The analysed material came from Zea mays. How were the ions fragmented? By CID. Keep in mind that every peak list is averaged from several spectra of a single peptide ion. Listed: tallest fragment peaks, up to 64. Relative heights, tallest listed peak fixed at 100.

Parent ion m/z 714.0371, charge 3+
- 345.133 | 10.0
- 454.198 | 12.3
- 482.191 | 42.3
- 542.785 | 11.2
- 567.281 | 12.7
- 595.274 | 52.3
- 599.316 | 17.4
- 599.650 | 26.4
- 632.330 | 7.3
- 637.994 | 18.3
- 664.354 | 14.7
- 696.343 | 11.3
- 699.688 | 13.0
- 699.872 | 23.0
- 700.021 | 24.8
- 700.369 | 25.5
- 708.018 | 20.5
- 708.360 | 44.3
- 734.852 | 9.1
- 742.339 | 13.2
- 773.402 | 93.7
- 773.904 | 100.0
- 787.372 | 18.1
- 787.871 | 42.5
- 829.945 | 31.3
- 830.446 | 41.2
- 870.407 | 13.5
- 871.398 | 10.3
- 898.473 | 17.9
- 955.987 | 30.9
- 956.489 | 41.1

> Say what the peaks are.
y10²⁺ at 542.785, y12²⁺ +SR at 664.354, y13²⁺ +A at 699.872, y14²⁺ +F at 773.402, y15²⁺ +I at 829.945, y16²⁺ +H at 898.473, y16³⁺ at 599.316, y17²⁺ +D at 955.987, b3 +TQD at 345.133, b4 +H at 482.191, b5 +I at 595.274, b6 +F at 742.339, b13²⁺ at 734.852, b16²⁺ +AAE at 870.407, a4 at 454.198, a5 at 567.281, prec-H2O³⁺ at 708.018, prec-NH3³⁺ at 708.360, y16³⁺ M+1 at 599.650, y13²⁺ M+1 at 700.369, y14²⁺ M+1 at 773.904, y15²⁺ M+1 at 830.446, y17²⁺ M+1 at 956.489

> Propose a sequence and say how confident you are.
TQDHIFASRPPSMAAEIIR (confidence 99%)